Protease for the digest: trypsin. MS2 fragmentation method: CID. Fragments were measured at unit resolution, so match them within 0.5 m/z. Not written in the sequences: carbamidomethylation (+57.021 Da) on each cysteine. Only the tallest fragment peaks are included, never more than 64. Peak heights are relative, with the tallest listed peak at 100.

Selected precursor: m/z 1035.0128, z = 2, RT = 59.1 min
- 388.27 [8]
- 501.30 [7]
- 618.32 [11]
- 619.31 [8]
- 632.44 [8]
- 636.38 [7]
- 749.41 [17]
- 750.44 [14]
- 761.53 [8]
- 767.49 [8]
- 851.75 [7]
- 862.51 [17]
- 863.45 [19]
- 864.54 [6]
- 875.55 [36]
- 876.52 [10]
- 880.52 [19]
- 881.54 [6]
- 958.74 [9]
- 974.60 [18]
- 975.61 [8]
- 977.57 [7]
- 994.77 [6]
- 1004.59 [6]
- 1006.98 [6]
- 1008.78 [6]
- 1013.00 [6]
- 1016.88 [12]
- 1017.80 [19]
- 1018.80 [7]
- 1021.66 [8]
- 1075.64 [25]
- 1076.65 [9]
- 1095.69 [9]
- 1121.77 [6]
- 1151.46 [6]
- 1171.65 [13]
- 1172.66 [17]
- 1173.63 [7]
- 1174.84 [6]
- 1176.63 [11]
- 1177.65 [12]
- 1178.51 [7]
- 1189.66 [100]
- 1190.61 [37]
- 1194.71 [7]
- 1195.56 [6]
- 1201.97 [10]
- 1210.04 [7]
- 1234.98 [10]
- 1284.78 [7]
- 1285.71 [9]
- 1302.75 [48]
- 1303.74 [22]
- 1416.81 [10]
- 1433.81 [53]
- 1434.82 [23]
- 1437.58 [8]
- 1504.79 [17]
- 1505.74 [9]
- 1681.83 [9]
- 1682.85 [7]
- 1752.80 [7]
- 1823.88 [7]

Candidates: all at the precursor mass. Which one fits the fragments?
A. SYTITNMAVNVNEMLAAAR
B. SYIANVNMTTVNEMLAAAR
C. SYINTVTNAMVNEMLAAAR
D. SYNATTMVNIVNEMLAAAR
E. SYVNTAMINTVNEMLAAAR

Candidate E, SYVNTAMINTVNEMLAAAR.

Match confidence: high, 99%
What each peak is:
- 388.27: y4
- 501.30: y5
- 618.32: b6-18
- 632.44: y6
- 636.38: b6
- 749.41: b7-18
- 761.53: y7
- 767.49: b7
- 862.51: b8-18
- 863.45: b8-17
- 864.54: b8-17 isotope
- 875.55: y8
- 876.52: y8 isotope
- 880.52: b8
- 881.54: b8 isotope
- 974.60: y9
- 975.61: y9 isotope
- 977.57: b9-17
- 1075.64: y10
- 1076.65: y10 isotope
- 1095.69: b10
- 1171.65: y11-18
- 1172.66: y11-17
- 1173.63: y11-17 isotope
- 1176.63: b11-18
- 1177.65: b11-17
- 1178.51: b11-17 isotope
- 1189.66: y11
- 1190.61: y11 isotope
- 1194.71: b11
- 1195.56: b11 isotope
- 1284.78: y12-18
- 1285.71: y12-17
- 1302.75: y12
- 1303.74: y12 isotope
- 1416.81: y13-17
- 1433.81: y13
- 1434.82: y13 isotope
- 1504.79: y14
- 1505.74: y14 isotope
- 1681.83: b15
- 1682.85: b15 isotope
- 1752.80: b16
- 1823.88: b17